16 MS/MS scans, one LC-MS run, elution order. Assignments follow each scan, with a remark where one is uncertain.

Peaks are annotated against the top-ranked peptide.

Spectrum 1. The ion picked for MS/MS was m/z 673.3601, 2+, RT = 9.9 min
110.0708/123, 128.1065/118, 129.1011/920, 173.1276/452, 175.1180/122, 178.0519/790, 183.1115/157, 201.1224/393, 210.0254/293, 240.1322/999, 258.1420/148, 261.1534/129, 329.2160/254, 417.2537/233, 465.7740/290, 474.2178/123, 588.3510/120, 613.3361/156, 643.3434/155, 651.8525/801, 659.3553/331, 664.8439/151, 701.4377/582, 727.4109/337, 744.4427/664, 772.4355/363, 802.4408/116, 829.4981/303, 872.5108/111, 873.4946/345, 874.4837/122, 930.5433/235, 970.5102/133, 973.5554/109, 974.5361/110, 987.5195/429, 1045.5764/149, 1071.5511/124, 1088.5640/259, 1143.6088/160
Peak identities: y3 +NRK = 417.2537, y4 +K(carb) = 588.3510, y6 +GV = 744.4427, y7 +Q = 872.5108, y8 +T = 973.5554, y9 +D = 1088.5640, b3 +GSL = 258.1420, b5 +DT = 474.2178, y1-H2O = 129.1011, y6-NH3 = 727.4109, y9-NH3 = 1071.5511, b3-H2O = 240.1322, p-NH3(2+) = 664.8439
Suggested sequence: GSLDTQGVK(carb)NRK
Confidence in the match: medium
Lower-ranked matches: (carb)-GSLDTQGVKNRK [very low]
Neutral mass: 1344.706 Da

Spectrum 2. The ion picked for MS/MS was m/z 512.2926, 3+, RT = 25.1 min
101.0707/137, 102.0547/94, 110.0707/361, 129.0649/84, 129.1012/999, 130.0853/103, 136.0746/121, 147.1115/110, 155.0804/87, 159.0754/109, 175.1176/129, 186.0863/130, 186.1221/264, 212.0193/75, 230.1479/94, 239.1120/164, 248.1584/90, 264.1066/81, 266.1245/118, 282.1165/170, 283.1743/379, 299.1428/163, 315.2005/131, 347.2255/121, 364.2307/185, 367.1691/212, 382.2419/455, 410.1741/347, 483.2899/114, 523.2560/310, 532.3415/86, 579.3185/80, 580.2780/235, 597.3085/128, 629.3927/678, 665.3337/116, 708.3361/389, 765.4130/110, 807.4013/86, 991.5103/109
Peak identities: y1 +K = 147.1115, y2 +T = 248.1584, y3 +V = 347.2255, y5 +GK = 532.3415, y6 +P = 629.3927, y6(2+) = 315.2005, b2 +(carb)-TH = 282.1165, b3 +Q = 410.1741, b4 +I = 523.2560, b5 +G = 580.2780, b6 +Q = 708.3361, b7 +V = 807.4013, y1-H2O = 129.1012, y1-NH3 = 130.0853, y2-H2O = 230.1479, b2-H2O = 264.1066, int. PG = 155.0804, int. GQ = 186.0863, int. GK = 186.1221, int. HQ = 266.1245, int. PGK = 283.1743, int. VPGK = 382.2419, int. PGKVT = 483.2899, immonium Q = 101.0707, immonium H = 110.0707
Suggested sequence: (carb)-THQIGQVVPGKVTK
Confidence in the match: fairly high
Lower-ranked matches: nothing close
PTMs: carbamylation on the N-terminus
Monoisotopic mass: 1533.8627 Da
Backbone bonds with an ion: 11 of 13
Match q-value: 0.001
Neutral mass: 1533.856 Da

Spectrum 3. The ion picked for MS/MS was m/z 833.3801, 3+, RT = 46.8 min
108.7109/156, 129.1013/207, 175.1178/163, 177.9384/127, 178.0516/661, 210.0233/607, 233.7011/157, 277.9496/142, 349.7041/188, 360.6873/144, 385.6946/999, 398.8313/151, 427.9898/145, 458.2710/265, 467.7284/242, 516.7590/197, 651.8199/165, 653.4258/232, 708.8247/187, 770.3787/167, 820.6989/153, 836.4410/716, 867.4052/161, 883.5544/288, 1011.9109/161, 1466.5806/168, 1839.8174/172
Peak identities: y1 +R = 175.1178, y4 +VSP = 458.2710, y7 +YMD = 867.4052, b7 = 770.3787, b7(2+) = 385.6946, b9(2+) +YV = 516.7590, b13(2+) = 708.8247, b18-NH3(2+) = 1011.9109
Suggested sequence: RRGGEVDYVPGDDVDYMDVSPR picked at isotope +1
Confidence in the match: fairly high
Lower-ranked matches: nothing close
PTMs: none
Monoisotopic mass: 2496.1340 Da
Backbone bonds with an ion: 6 of 21
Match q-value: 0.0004
Neutral mass: 2497.118 Da (M+1 peak)

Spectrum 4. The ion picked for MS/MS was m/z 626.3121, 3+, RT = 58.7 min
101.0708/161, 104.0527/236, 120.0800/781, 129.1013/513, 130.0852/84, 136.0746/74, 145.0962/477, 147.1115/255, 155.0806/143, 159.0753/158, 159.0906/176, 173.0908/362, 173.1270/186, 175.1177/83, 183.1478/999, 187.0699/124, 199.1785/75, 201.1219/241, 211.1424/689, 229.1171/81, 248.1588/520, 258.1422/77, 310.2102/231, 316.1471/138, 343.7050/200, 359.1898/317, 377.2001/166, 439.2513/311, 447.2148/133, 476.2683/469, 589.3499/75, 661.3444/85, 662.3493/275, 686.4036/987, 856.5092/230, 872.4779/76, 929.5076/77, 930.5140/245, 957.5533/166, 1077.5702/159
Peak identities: y1 +K = 147.1115, y2 +T = 248.1588, y3 +E = 377.2001, y4 +V = 476.2683, y5 +I = 589.3499, y6 +P = 686.4036, y6(2+) = 343.7050, y8 +GL = 856.5092, y9 +T = 957.5533, b2 +LS = 201.1219, b3 +D = 316.1471, y1-H2O = 129.1013, y1-NH3 = 130.0852, y3-H2O = 359.1898, a2 = 173.1270, int. PIV = 310.2102, int. PIVE = 439.2513, immonium M = 104.0527
Suggested sequence: LSDAEGAGSMTGLPIVETK picked at isotope +1
Confidence in the match: high
Lower-ranked matches: nothing close
PTMs: none
Monoisotopic mass: 1874.9295 Da
Backbone bonds with an ion: 10 of 18
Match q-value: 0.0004
Neutral mass: 1875.914 Da (M+1 peak)

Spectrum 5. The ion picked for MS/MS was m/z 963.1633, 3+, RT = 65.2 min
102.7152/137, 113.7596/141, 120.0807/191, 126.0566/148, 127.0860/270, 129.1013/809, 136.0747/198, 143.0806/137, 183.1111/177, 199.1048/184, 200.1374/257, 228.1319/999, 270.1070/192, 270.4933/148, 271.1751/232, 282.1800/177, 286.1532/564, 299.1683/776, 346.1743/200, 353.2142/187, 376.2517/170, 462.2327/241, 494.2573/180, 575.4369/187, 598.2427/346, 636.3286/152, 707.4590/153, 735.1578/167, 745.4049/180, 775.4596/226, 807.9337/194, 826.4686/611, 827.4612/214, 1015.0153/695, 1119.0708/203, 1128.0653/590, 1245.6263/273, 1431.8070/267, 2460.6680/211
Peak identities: y3(2+) +FAK = 183.1111, y4 +E = 494.2573, y13 = 1431.8070, y20(2+) = 1015.0153, y22(2+) +PE = 1128.0653, b3 +AGV = 228.1319, b4 +A = 299.1683, y1-H2O = 129.1013, y22-H2O(2+) = 1119.0708, a3 = 200.1374, a4 = 271.1751, int. PGN(deam) = 270.1070, immonium F = 120.0807, immonium Y = 136.0747
Suggested sequence: AGVAVYAPEPGN(deam)GVGDPVKVAKDSIEFAK picked at isotope +1
Confidence in the match: fairly high
Lower-ranked matches: nothing close
PTMs: deamidation on N12
Monoisotopic mass: 2885.4811 Da
Backbone bonds with an ion: 7 of 28
Neutral mass: 2886.468 Da (M+1 peak)

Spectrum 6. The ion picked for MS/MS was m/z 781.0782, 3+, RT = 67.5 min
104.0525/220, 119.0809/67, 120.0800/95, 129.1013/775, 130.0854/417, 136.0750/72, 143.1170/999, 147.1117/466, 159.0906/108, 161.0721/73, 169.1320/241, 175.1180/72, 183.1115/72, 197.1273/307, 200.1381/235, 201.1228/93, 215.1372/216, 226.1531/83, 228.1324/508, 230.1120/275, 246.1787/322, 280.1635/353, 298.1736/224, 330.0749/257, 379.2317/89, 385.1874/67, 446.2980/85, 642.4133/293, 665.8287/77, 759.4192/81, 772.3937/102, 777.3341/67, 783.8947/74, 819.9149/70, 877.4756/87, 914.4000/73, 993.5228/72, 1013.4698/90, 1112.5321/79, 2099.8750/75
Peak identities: y1 +K = 147.1117, y2 +V = 246.1787, y4 +TV = 446.2980, y6 +PV = 642.4133, y15(2+) = 877.4756, b2 +(cam)-LG = 228.1324, y1-H2O = 129.1013, y1-NH3 = 130.0854, y4-NH3(2+) = 215.1372, a1 = 143.1170, a2 = 200.1381, int. VP-CO = 169.1320, int. VT-H2O = 183.1115, int. VP = 197.1273, int. VT = 201.1228, int. TQ = 230.1120, int. PVT-H2O = 280.1635, int. PVT = 298.1736, immonium M = 104.0525, immonium W = 159.0906
Suggested sequence: (cam)-LGMTQVWDENNRVVPVTVVK
Confidence in the match: low
Lower-ranked matches: nothing close
Neutral mass: 2340.213 Da

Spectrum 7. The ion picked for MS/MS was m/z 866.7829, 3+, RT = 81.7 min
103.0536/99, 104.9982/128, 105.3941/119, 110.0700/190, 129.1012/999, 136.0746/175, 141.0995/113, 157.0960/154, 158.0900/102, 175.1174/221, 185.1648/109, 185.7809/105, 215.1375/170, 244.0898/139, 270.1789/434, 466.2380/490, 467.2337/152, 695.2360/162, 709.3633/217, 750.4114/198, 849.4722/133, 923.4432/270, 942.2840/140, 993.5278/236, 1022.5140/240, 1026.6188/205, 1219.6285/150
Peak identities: y1 +R = 175.1174, y4 +GYA = 466.2380, y6 +KD = 709.3633, y8 +DV = 923.4432, y9 +V = 1022.5140, b1 +(carb)-I = 157.0960, b2 +I = 270.1789, b6 = 750.4114, b7 +V = 849.4722, b9 +SG = 993.5278, y1-NH3 = 158.0900, a1 = 129.1012, int. LT = 215.1375, int. AGD = 244.0898, immonium H = 110.0700, immonium Y = 136.0746
Suggested sequence: (carb)-IILTHEVSGLGAAGDVVDVKDGYAR
Confidence in the match: low
Lower-ranked matches: nothing close
Neutral mass: 2597.327 Da

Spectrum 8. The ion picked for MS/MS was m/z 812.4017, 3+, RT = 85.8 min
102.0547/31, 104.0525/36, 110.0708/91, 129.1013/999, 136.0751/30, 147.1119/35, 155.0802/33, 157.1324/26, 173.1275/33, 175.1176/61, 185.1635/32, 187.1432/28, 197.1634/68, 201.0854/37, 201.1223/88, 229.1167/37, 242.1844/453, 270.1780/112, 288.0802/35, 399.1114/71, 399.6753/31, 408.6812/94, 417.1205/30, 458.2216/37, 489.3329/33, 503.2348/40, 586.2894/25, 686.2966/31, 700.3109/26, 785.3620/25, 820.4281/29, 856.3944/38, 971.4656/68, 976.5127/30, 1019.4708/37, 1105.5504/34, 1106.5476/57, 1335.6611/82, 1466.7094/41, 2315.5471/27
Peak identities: y1 +K = 147.1119, y4 +KTI = 489.3329, y9 = 976.5127, y10 +E = 1105.5504, y12 +MV = 1335.6611, y13 +M = 1466.7094, b2 +(cam)-VL = 270.1780, b6 = 686.2966, b7 +V = 785.3620, b8 +A = 856.3944, a1 = 129.1013, a2 = 242.1844, int. EA = 201.0854, int. VE-CO = 201.1223, int. VE = 229.1167, int. DGD = 288.0802, int. EDGD = 417.1205, immonium E = 102.0547, immonium M = 104.0525
Suggested sequence: (cam)-VLEDGDVAIMMVEAEATDKTIK
Confidence in the match: low
Lower-ranked matches: nothing close
Neutral mass: 2434.183 Da

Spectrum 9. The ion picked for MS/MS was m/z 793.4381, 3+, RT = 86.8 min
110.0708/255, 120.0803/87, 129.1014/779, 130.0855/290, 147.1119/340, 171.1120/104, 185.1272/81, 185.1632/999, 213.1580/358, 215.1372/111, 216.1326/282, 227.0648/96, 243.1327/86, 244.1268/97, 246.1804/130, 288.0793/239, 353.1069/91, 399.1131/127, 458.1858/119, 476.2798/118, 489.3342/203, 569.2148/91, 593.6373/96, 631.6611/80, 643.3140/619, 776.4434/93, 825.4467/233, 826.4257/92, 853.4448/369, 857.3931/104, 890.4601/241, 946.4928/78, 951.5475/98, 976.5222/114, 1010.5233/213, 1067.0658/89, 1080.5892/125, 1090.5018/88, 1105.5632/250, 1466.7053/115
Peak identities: y1 +K = 147.1119, y2 +V = 246.1804, y8 = 951.5475, y8(2+) = 476.2798, y9 +E = 1080.5892, b2 +(cam)-SV = 244.1268, b5 +QRD = 643.3140, b7 +PI = 853.4448, b16(2+) = 946.4928, b17(2+) +Q = 1010.5233, b18(2+) +L = 1067.0658, y1-H2O = 129.1014, y1-NH3 = 130.0855, a2 = 216.1326, a7 = 825.4467, immonium H = 110.0708, immonium F = 120.0803
Suggested sequence: (cam)-SVQRDPIKGFLEHVDLQLVK
Confidence in the match: very low
Lower-ranked matches: nothing close
Neutral mass: 2377.292 Da

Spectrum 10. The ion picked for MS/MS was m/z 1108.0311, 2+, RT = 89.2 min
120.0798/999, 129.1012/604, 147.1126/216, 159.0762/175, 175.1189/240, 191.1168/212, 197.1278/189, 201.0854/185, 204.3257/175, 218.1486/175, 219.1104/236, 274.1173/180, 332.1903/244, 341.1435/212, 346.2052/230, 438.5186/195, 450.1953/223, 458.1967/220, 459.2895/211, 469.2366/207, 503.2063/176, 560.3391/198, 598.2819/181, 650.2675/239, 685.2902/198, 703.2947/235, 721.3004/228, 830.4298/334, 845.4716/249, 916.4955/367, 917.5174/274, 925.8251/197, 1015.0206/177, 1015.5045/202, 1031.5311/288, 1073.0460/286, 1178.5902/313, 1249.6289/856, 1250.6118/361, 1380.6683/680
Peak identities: y1 +K = 147.1126, y2 +A = 218.1486, y3 +Q = 346.2052, y4 +L = 459.2895, y5 +T = 560.3391, y8 +GDL = 845.4716, y9 +A = 916.4955, y10 +D = 1031.5311, y11 +F = 1178.5902, y12 +A = 1249.6289, y13 +M = 1380.6683, b2 +AF = 219.1104, b5 +GSS = 450.1953, b7 +AE = 650.2675, b8 +A = 721.3004, y1-H2O = 129.1012, b8-H2O = 703.2947, a2 = 191.1168, int. SA = 159.0762, int. AE = 201.0854, immonium F = 120.0798
Suggested sequence: AFGSSAEAIMAFDAGDLTLQAK picked at isotope +1
Confidence in the match: high
Lower-ranked matches: nothing close
PTMs: none
Monoisotopic mass: 2213.0674 Da
Backbone bonds with an ion: 15 of 21
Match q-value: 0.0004
Neutral mass: 2214.048 Da (M+1 peak)

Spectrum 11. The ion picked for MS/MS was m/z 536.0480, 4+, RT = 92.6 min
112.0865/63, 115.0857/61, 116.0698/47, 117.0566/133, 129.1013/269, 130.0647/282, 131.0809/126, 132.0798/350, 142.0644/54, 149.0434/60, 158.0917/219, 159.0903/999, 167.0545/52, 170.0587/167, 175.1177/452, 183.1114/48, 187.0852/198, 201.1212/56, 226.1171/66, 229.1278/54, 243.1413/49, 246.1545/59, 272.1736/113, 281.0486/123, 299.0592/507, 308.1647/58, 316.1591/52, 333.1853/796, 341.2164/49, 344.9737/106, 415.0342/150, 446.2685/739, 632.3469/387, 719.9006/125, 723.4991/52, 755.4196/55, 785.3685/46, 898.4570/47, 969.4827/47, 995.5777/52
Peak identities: y1 +R = 175.1177, y2 +A = 246.1545, y3 +S = 333.1853, y4 +L = 446.2685, y5 +W = 632.3469, b13(2+) = 719.9006, y1-NH3 = 158.0917, y2-NH3 = 229.1278, y3-NH3 = 316.1591, y5-NH3(2+) = 308.1647, b2-H2O = 226.1171, int. LS-H2O = 183.1114, int. LS = 201.1212, immonium R-NH3 = 112.0865, immonium W = 159.0903
Suggested sequence: KN(deam)LLLVVDRADEAAWLSAR
Confidence in the match: very low
Lower-ranked matches: KNLLLVVDRADEAAWLSAR picked at isotope +1 [very low]; KNLLLVVDR(cit)ADEAAWLSAR [very low]
Neutral mass: 2140.163 Da

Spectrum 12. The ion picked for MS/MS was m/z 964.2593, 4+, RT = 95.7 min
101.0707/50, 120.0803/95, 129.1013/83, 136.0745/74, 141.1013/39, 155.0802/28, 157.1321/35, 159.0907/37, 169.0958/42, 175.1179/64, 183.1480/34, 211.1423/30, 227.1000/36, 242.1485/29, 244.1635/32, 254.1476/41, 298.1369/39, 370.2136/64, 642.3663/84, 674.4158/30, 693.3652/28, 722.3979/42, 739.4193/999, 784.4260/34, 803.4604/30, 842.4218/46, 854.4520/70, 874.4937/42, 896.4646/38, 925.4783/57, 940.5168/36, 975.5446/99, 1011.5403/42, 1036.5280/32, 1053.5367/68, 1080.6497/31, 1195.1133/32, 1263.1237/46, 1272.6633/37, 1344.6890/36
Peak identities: y1 +R = 175.1179, y5 = 642.3663, y6 +P = 739.4193, y6(2+) = 370.2136, y7 +D = 854.4520, y8 +A = 925.4783, y9 +Q = 1053.5367, y18(2+) = 1011.5403, b6 = 674.4158, b7 +E = 803.4604, b8 +A = 874.4937, b9 +T = 975.5446, b12 +PAE = 1272.6633, b22(2+) = 1195.1133, b25(2+) +LN(deam)A = 1344.6890, y6-NH3 = 722.3979, b3-H2O(2+) = 141.1013, int. PA = 169.0958, int. LQ = 242.1485, int. PAE = 298.1369, immonium Q = 101.0707, immonium F = 120.0803, immonium Y = 136.0745, immonium W = 159.0907
Suggested sequence: KLGVYLEATPAEFQEGVVTRAELN(deam)ALQADPPAWLR
Confidence in the match: low
Lower-ranked matches: KLGVYLEATPAEFQEGVVTRAELNALQADPPAWLR picked at isotope +1 [low]
Neutral mass: 3853.008 Da

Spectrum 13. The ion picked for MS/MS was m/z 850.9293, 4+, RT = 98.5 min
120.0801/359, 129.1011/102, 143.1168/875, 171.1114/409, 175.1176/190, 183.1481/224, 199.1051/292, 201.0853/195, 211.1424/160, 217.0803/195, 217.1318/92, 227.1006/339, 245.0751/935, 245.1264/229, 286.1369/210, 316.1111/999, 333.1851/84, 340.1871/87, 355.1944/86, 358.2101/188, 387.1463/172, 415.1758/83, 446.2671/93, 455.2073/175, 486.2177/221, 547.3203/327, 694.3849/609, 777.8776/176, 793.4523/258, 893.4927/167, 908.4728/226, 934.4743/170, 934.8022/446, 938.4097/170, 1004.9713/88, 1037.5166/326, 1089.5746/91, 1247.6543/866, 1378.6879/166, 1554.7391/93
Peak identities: y1 +R = 175.1176, y3 +TG = 333.1851, y4 +I = 446.2671, y5 +T = 547.3203, y6 +F = 694.3849, y7 +V = 793.4523, y8 +D = 908.4728, y9 +E = 1037.5166, y11 +PI = 1247.6543, y12 +M = 1378.6879, y24(3+) = 934.4743, b2 +AV = 171.1114, b3 +D = 286.1369, b4 +E = 415.1758, b5 +A = 486.2177, a2 = 143.1168, int. IP-CO = 183.1481, int. PE-CO = 199.1051, int. EA = 201.0853, int. IP = 211.1424, int. DE-CO = 217.0803, int. PF-CO = 217.1318, int. PE = 227.1006, int. DE = 245.0751, int. PF = 245.1264, int. DEA = 316.1111, int. PFL = 358.2101, int. PIED = 455.2073, immonium F = 120.0801, y24(3+) iso1 = 934.8022
Suggested sequence: AVDEAIPEPERDVDKPFLMPIEDVFTITGR picked at isotope +1
Confidence in the match: high
Lower-ranked matches: nothing close
PTMs: none
Monoisotopic mass: 3398.7068 Da
Backbone bonds with an ion: 15 of 29
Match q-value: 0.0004
Neutral mass: 3399.688 Da (M+1 peak)

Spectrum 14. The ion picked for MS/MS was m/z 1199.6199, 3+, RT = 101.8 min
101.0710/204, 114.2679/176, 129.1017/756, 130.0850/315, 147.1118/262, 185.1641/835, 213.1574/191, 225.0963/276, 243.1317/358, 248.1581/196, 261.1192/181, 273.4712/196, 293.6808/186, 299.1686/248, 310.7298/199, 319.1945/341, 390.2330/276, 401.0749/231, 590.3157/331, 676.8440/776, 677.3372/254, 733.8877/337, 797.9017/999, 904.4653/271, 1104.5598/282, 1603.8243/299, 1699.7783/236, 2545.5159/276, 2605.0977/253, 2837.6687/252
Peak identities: y1 +K = 147.1118, y2 +T = 248.1581, y3 +A = 319.1945, y4 +A = 390.2330, y6 +AE = 590.3157, b13(2+) = 676.8440, b15(2+) +IE = 797.9017, y1-H2O = 129.1017, y1-NH3 = 130.0850, int. VAQ = 299.1686, immonium Q = 101.0710
Suggested sequence: IGNRRGDNAPMAVIELVEALTVAQQATGEAEAATK picked at isotope +2
Confidence in the match: low
Lower-ranked matches: nothing close
Neutral mass: 3595.838 Da (M+2 peak)

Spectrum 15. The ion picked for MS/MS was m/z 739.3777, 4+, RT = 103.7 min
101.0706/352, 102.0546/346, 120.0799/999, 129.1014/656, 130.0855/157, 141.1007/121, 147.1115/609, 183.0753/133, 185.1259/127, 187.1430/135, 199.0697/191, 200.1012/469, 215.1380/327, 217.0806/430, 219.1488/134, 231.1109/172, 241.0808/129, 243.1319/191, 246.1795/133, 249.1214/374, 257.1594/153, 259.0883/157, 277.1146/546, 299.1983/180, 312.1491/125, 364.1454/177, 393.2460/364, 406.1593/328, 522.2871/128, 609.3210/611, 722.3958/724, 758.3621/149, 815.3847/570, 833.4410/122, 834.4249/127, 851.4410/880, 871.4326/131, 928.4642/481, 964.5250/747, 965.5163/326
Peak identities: y1 +K = 147.1115, y2 +V = 246.1795, y3 +F = 393.2460, y4 +E = 522.2871, y5 +S = 609.3210, y6 +L = 722.3958, y7 +E = 851.4410, y8 +I = 964.5250, b2 +(cam)-AK = 257.1594, b7 = 815.3847, b8 +L = 928.4642, y1-H2O = 129.1014, y1-NH3 = 130.0855, y7-H2O = 833.4410, y7-NH3 = 834.4249, b2-H2O(2+) = 120.0799, a1 = 101.0706, int. LA = 185.1259, int. TL-CO = 187.1430, int. SE-H2O = 199.0697, int. AQ = 200.1012, int. TL = 215.1380, int. SE = 217.0806, int. EE-H2O = 241.0808, int. IE = 243.1319, int. FE-CO = 249.1214, int. EE = 259.0883, int. FE = 277.1146, int. SEF = 364.1454, int. FEE = 406.1593, immonium E = 102.0546
Suggested sequence: (cam)-AKLSQDDLLAQFEEMTLIELSEFVK
Confidence in the match: very low
Lower-ranked matches: AK(cam)LSQDDLLAQFEEMTLIELSEFVK [very low]
Neutral mass: 2953.482 Da

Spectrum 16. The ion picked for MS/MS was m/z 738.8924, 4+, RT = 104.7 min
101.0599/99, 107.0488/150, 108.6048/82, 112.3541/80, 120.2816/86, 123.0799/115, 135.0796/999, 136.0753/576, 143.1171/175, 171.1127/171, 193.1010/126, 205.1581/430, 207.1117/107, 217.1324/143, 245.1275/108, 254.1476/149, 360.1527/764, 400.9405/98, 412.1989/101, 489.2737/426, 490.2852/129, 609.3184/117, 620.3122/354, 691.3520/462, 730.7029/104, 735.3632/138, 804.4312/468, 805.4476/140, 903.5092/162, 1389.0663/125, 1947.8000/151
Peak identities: y5 = 489.2737, y6 +M = 620.3122, y7 +A = 691.3520, y8 +I = 804.4312, y9 +V = 903.5092, b2 +VA = 171.1127, y2-NH3 = 245.1275, b3-H2O = 254.1476, a2 = 143.1171, int. PFD = 360.1527, int. PFDYLV = 735.3632, immonium Y = 136.0753
Suggested sequence: VATVAPLVGEAYELPFDYLVIAMGAVSR picked at isotope +1
Confidence in the match: low
Lower-ranked matches: nothing close
Neutral mass: 2951.540 Da (M+1 peak)

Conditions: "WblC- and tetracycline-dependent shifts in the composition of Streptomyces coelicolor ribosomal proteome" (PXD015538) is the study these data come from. The sample under study is from Streptomyces coelicolor A3(2). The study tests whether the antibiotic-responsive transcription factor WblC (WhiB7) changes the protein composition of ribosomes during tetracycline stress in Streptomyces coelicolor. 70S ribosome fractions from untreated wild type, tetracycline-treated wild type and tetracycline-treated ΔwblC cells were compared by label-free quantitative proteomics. Sample details: strain: A3(2); material: 70S ribosome fraction; genotype: wild type; treatment: untreated. Digestion of the proteins employed trypsin. Peptides were fragmented with HCD and the spectra were recorded on Q Exactive.